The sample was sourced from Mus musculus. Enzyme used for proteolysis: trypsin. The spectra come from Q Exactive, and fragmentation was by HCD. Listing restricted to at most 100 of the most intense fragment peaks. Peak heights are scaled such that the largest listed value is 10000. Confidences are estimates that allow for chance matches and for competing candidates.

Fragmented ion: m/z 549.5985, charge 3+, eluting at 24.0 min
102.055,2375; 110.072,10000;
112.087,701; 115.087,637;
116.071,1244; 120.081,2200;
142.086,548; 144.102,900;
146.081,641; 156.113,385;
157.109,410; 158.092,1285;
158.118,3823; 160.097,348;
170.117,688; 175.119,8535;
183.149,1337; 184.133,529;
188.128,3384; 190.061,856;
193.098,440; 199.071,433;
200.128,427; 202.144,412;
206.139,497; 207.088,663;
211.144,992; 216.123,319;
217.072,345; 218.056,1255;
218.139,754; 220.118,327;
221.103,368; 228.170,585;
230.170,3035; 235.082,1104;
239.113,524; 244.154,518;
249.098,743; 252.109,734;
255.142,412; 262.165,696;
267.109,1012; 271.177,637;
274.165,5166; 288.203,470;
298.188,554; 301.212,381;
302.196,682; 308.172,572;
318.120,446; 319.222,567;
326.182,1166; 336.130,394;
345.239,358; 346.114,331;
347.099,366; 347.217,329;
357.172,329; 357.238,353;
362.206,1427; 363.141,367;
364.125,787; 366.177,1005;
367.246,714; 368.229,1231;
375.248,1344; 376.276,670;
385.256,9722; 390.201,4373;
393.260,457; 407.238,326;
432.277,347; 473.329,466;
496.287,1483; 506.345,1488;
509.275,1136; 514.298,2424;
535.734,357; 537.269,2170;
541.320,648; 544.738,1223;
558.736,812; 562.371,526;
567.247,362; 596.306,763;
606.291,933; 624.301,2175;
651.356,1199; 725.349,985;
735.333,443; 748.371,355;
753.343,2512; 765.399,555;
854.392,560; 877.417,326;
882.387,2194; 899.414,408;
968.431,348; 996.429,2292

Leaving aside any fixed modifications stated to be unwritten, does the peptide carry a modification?
Yes. To report: a TMT 6/10/11-plex tag on the N-terminus and carbamidomethylation on C1.

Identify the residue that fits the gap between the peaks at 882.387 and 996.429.
Gap 114.042: asparagine (N), residue mass 114.043.

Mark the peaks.
175.119 y(1)
288.203 y(2)
385.256 y(3)
514.298 y(4)
651.356 y(5)
326.182 y(5)^2
765.399 y(6)
390.201 b(1)
537.269 b(2)
624.301 b(3)
753.343 b(4)
882.387 b(5)
996.429 b(6)
567.247 b(7)^2
157.109 y(1)-H2O
158.092 y(1)-NH3
271.177 y(2)-NH3
367.246 y(3)-H2O
368.229 y(3)-NH3
496.287 y(4)-H2O
748.371 y(6)-NH3
877.417 y(7)-NH3
606.291 b(3)-H2O
735.333 b(4)-H2O
558.736 b(7)-NH3^2
362.206 a(1)
509.275 a(2)
596.306 a(3)
725.349 a(4)
854.392 a(5)
968.431 a(6)
183.149 internal-PL-CO
211.144 internal-PL
239.113 internal-HE-CO
249.098 internal-HE-H2O
252.109 internal-NH
267.109 internal-HE
102.055 imm. E
110.072 imm. H
112.087 imm. R-NH3
120.081 imm. F
230.170 intact tag

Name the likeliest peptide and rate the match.
(tmt)-C(cam)FSEENHEPLR
Confidence: high
Other contenders: none